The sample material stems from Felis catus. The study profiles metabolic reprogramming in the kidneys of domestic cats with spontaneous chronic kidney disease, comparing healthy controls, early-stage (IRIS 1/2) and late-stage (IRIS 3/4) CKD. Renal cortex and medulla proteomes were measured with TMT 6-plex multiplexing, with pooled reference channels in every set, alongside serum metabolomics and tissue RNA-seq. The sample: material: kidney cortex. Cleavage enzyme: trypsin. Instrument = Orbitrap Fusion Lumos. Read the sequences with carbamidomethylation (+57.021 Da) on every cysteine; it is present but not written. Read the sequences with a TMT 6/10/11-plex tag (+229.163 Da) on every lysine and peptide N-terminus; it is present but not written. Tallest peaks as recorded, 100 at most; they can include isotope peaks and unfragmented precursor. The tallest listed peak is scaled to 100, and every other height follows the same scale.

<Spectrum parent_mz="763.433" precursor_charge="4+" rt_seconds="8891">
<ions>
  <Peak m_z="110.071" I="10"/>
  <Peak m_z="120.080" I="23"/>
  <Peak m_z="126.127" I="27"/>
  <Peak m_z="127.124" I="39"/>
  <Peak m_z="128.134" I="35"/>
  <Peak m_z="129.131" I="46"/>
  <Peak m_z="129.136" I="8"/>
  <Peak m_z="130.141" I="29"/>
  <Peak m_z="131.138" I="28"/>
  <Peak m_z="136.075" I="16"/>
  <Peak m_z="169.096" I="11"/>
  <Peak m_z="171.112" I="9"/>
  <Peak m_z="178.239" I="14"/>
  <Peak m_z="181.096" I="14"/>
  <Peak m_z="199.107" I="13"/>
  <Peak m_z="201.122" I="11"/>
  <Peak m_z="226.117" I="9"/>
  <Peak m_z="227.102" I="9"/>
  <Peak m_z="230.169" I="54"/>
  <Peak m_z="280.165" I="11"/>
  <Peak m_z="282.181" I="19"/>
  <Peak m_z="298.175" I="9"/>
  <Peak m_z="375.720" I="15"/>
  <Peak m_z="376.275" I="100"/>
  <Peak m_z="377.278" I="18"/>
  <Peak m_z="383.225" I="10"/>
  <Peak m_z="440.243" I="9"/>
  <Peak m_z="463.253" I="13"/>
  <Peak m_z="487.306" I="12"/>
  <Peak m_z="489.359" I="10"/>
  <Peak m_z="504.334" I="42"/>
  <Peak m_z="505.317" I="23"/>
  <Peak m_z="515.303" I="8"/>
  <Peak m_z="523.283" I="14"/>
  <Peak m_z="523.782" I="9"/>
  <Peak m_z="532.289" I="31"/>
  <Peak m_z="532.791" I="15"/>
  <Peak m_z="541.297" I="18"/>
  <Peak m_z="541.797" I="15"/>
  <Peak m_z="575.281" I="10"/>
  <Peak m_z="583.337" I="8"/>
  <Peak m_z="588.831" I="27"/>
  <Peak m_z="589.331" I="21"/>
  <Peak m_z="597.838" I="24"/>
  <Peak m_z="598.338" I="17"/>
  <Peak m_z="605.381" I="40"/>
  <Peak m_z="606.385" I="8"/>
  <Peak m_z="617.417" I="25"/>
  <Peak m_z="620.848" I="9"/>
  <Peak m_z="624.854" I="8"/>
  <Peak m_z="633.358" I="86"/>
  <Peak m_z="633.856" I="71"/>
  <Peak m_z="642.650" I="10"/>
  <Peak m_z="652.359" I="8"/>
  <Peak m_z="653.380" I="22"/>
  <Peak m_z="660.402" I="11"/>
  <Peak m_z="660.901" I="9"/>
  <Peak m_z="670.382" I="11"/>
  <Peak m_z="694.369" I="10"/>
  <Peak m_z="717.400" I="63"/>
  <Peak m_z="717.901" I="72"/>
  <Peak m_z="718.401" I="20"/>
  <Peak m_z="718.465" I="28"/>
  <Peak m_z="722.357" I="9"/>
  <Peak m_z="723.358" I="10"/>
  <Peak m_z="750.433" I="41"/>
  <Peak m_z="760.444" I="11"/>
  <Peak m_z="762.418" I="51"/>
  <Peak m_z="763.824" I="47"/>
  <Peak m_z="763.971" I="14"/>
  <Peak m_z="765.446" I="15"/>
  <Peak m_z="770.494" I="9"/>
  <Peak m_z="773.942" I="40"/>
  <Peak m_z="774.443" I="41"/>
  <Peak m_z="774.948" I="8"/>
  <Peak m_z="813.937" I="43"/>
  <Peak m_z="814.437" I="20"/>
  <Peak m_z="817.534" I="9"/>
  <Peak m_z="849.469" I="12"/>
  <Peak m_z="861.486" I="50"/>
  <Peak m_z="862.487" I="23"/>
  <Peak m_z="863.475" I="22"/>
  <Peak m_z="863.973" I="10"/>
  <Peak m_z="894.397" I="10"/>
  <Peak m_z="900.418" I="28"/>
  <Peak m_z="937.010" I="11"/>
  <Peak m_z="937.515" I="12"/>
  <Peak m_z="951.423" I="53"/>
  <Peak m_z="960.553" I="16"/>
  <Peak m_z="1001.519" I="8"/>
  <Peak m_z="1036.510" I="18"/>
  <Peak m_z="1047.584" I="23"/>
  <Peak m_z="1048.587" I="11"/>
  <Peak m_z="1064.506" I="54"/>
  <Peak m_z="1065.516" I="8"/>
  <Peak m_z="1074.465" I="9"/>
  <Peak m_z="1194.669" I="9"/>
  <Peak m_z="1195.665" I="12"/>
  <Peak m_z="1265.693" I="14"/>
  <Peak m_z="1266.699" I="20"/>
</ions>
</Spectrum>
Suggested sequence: AVDHINTTIAPALISSGLSVVEQEK
Conf.: confident
Could also be: nothing close
Calculated mass: 3049.7065 Da | Share of listed intensity explained: 57% | Cleavages seen: 14 of 24 | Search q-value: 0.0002 | Protein match: phosphopyruvate hydratase (ENO2, A0ABI7YLD6) | Position in protein: 98-122 | Organism: Felis catus | Observed mass: 3049.703 Da | Residues the ladder does not order: A1-D3, P11-A12, I14-L18, V21-Q23
What each peak is: 110.071 is imm. H, 126.127 is reporter, 127.124 is reporter, 128.134 is reporter, 129.131 is reporter, 129.136 is reporter, 130.141 is reporter, 131.138 is reporter, 230.169 is intact tag, 282.181 is int. IAP, 376.275 is y1, 377.278 is y1 isotope, 383.225 is b5^2, 440.243 is b6^2, 487.306 is a3, 505.317 is y2, 515.303 is b3, 532.289 is b8-H2O^2, 532.791 is b8-H2O^2 isotope, 541.297 is b8^2, 541.797 is b8^2 isotope, 588.831 is b9-H2O^2, 589.331 is b9-H2O^2 isotope, 597.838 is b9^2, 598.338 is b9^2 isotope, 633.358 is b10^2, 633.856 is b10^2 isotope, 652.359 is b4, 717.400 is b12^2, 717.901 is b12^2 isotope, 718.401 is b12^2 2nd isotope, 765.446 is b5, 773.942 is b13^2, 774.443 is b13^2 isotope, 774.948 is b13^2 2nd isotope, 861.486 is y5, 862.487 is y5 isotope, 937.010 is b17-H2O^2, 937.515 is b17-H2O^2 isotope, 960.553 is y6, 1047.584 is y7, 1048.587 is y7 isotope, 1194.669 is b9, 1195.665 is b9 isotope, 1265.693 is b10, 1266.699 is b10 isotope